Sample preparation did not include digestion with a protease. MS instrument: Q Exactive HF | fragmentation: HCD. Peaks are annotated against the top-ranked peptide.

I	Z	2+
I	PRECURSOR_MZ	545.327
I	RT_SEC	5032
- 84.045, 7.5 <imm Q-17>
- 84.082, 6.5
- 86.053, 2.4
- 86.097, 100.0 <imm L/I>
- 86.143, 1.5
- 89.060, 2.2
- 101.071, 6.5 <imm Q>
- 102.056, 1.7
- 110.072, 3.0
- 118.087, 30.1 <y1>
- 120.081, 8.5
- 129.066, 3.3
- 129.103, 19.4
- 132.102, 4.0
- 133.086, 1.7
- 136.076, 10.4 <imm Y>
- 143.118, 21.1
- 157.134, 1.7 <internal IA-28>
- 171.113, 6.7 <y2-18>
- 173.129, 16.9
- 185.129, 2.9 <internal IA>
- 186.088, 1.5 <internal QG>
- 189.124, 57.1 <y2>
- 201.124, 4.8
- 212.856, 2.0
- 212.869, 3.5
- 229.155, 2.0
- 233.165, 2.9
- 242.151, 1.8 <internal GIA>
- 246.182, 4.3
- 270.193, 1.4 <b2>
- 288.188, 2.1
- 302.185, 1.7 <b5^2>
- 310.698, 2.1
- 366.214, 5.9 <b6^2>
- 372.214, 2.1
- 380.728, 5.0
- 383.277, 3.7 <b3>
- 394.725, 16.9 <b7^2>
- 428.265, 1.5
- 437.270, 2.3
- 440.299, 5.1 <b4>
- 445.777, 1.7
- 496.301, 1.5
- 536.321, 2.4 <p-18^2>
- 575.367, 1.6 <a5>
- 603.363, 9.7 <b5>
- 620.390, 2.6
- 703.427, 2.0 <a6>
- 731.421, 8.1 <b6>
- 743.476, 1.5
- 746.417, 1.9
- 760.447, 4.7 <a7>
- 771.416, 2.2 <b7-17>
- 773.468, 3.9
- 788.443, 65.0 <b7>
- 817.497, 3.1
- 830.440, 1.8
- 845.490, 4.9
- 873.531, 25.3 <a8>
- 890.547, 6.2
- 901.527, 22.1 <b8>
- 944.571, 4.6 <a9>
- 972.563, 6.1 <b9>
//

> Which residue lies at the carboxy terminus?
Valine, symbol V.

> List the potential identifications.
RLLGYQGIAV (confidence 99%)

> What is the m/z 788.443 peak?
At m/z 788.443 the ion is b7, which denotes the first 7 residues (RLLGYQG), charge 1+.